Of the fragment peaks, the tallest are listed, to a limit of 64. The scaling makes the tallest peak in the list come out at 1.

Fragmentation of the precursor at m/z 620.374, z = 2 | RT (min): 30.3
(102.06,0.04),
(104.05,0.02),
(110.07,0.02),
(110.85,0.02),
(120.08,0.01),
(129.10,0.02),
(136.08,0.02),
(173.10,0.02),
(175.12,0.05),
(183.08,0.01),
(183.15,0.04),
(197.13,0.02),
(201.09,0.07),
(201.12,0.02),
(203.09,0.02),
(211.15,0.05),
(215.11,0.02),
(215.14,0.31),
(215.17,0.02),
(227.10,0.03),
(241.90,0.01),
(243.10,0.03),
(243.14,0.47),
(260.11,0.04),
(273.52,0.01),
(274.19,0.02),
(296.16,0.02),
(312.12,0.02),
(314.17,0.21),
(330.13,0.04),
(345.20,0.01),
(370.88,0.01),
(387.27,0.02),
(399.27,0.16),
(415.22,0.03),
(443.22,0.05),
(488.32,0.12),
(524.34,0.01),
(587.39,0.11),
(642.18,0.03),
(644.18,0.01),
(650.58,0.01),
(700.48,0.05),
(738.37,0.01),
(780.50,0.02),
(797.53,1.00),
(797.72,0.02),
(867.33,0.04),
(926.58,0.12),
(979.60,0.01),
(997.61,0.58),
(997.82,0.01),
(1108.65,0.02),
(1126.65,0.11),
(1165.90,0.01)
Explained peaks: Imm-E 102.06; int EA-CO 173.10; y1 175.12; int EA-H2O 183.08; int PL-CO 183.15; int EA 201.09; int VT 201.12; int PL 211.15; a2 215.14; int EP 227.10; b2 243.14; y2 274.19; b3-H2O 296.16; int EAE-H2O 312.12; b3 314.17; int EAE 330.13; y3 387.27; y7++ 399.27; a4 415.22; b4 443.22; y4 488.32; y5 587.39; y6 700.48; y7-NH3 780.50; y7 797.53; y8 926.58; y9-H2O 979.60; y9 997.61; y10-H2O 1108.65; y10 1126.65
Best match: IEAEPLVTLVR, high, 99%
Formula: C56H98N14O17; Explained intensity: 89%; Backbone bonds with an ion: 10 of 10; Protein match: Methylenetetrahydrofolate--tRNA-(uracil-5-)-methyltransferase TrmFO (trmFO, A0A4P6HJ63); Protein positions: 107-117; Neutral mass: 1238.733 Da; Order not shown by the fragments: none

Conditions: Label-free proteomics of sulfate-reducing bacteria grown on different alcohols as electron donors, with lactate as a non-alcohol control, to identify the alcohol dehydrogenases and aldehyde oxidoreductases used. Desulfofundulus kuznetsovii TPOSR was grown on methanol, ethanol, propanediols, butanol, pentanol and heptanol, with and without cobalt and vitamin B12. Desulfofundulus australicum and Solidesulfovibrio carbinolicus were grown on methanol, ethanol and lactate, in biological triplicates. Sample details: material: cells; genotype: wild type; treatment: electron donor: ethanol; dose: 20 mM; medium: sulfate basal medium with cobalt and vitamin B12; time: mid-exponential phase. Proteolysis: trypsin. Spectra were acquired by HCD fragmentation; the instrument was Orbitrap Exploris 480.